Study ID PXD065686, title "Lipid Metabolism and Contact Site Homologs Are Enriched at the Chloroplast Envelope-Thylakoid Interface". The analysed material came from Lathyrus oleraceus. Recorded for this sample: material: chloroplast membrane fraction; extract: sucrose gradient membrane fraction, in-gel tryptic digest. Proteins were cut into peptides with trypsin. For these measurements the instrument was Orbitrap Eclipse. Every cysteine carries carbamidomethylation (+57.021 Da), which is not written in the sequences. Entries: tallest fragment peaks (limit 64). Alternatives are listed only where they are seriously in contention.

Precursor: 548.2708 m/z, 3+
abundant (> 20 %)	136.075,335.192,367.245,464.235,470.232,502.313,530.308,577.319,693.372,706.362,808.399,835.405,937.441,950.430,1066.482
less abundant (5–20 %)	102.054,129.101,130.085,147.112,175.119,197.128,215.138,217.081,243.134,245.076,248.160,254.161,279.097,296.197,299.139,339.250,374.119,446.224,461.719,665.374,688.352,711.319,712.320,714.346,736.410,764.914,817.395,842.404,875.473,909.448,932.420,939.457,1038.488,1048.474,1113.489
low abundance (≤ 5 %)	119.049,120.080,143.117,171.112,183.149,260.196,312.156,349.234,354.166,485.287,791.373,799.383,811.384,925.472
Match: RPIYYDEEIESTK - 99%
Mods: none
Monoisotopic mass: 1641.7886 Da
Species: Pisum sativum
Observed mass: 1641.791 Da
Residues whose order the peaks leave open: R1-P2
Identified fragments: 147.11: y1, 248.16: y2, 335.19: y3, 464.24: y4, 577.32: y5, 706.36: y6, 835.41: y7, 950.43: y8, 1113.49: y9, 254.16: b2, 367.25: b3, 530.31: b4, 693.37: b5, 808.40: b6, 937.44: b7, 1066.48: b8, 129.10: y1-H2O, 130.09: y1-NH3, 446.22: y4-H2O, 688.35: y6-H2O, 817.40: y7-H2O, 932.42: y8-H2O, 349.23: b3-H2O, 175.12: b3-H2O++, 791.37: b6-NH3, 1048.47: b8-H2O, 339.25: a3, 502.31: a4, 665.37: a5, 909.45: a7, 1038.49: a8, 215.14: int EI-CO, 217.08: int ES, 243.13: int EI, 245.08: int DE, 279.10: int YD, 374.12: int DEE, 102.05: imm(E), 136.08: imm(Y)